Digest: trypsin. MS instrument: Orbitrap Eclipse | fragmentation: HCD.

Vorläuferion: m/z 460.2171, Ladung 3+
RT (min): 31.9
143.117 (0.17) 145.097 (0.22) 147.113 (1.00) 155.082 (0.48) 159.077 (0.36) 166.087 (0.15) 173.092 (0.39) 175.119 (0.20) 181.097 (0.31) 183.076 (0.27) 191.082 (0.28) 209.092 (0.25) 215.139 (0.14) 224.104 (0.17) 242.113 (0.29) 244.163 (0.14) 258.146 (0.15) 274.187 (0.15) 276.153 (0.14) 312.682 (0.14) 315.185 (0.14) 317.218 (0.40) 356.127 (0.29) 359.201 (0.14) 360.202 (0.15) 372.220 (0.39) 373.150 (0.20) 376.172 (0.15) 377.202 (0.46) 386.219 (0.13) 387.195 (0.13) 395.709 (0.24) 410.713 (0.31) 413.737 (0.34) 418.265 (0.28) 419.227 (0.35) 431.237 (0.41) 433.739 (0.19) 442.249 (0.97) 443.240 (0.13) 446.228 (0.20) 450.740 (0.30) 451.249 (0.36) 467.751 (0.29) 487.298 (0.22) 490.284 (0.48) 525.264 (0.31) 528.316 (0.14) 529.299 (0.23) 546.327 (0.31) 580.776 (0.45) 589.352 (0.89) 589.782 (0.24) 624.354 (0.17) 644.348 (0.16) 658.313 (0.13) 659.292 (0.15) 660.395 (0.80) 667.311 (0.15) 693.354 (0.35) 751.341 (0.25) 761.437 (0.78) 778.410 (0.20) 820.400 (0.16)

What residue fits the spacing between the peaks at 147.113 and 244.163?
The separation is 97.050, consistent with proline (P) at residue mass 97.053.

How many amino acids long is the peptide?
Length: 11 residues.

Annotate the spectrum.
| m/z | ion |
|---|---|
| 147.113 | y1 |
| 244.163 | y2 |
| 487.298 | y4 |
| 624.354 | y5 |
| 312.682 | y5^2+ |
| 386.219 | y6^2+ |
| 467.751 | y7^2+ |
| 525.264 | y8^2+ |
| 589.782 | y9^2+ |
| 580.776 | y9-H2O^2+ |
| 183.076 | b2-H2O |
| 173.092 | a2 |

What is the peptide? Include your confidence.
EAEDYFHSRPK
Probability correct: 99%
Likely also present: GTTAVLTEK/2 at m/z 460.26, with b2 159.077, y2 276.153, y3 377.202, y4 490.284, y5 589.352, y6 660.395, y7 761.437